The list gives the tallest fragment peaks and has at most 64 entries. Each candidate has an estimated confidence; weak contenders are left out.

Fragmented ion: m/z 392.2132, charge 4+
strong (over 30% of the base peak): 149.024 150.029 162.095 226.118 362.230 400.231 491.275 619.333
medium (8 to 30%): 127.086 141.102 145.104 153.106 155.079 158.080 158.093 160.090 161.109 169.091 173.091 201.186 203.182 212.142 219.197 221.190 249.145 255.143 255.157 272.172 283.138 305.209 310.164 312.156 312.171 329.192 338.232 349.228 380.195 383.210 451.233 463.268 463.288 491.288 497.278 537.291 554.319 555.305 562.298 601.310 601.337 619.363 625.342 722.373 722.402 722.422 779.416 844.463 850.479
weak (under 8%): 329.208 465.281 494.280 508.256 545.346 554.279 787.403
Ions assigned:
m/z 272.17: y2
m/z 329.19: y3
m/z 400.23: y4
m/z 497.28: y5
m/z 249.15: y5^2
m/z 625.34: y7
m/z 722.40: y8
m/z 779.42: y9
m/z 362.23: b1
m/z 491.28: b2
m/z 619.33: b4
m/z 844.46: b7
m/z 158.09: y1-NH3
m/z 255.14: y2-NH3
m/z 312.17: y3-NH3
m/z 383.21: y4-NH3
m/z 463.29: a2
m/z 226.12: int. AGP
m/z 283.14: int. GPAG
m/z 451.23: int. PAGPAG
Proposed peptide: [iTRAQ8plex]-GEAGPAGPAGPAGPR 99%
Modified residues: an iTRAQ 8-plex tag on the N-terminus; Molecular formula: C60[13C]7H108N21[15N]O21; Calculated mass: 1564.8265 Da; Explained intensity: 42%; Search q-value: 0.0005; Source protein: Fibrillar collagen NC1 domain-containing protein (COL1A2, A0ABI7WFR3); Precursor neutral mass: 1564.824 Da; Order taken from the database: A3-G4, P5-A6, A9-G10, P14-R15

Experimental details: The material is from Felis catus. The sample: time: 7 days post-infection. The protein sample was treated with trypsin for digestion. Analysis was carried out on TripleTOF 5600.